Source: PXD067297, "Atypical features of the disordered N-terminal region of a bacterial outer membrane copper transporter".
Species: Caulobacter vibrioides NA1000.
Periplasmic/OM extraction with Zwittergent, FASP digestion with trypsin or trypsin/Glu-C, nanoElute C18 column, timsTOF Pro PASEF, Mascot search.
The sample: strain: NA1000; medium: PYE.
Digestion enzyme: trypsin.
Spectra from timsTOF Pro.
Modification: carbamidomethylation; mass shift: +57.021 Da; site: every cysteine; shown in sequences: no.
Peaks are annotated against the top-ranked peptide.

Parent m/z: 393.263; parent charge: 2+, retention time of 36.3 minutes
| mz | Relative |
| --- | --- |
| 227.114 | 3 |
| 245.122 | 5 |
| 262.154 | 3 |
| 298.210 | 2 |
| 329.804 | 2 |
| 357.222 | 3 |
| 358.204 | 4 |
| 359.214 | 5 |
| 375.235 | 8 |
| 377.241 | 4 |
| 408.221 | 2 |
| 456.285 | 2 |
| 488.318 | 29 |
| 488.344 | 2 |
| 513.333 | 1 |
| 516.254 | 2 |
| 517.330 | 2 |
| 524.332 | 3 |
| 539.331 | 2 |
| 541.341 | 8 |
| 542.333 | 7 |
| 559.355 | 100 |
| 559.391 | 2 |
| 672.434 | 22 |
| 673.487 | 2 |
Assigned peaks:
245.122 y2-NH3
262.154 y2
298.210 b3
357.222 y3-H2O
358.204 y3-NH3
375.235 y3
488.318 y4
541.341 y5-H2O
542.333 y5-NH3
559.355 y5
672.434 y6
Rank 1: LIALLSR
Confidence: low, 50%
Runners-up: LIAILSR (low, 50%)
The I/L forms fit the peaks equally well.
Precursor neutral mass: 784.511 Da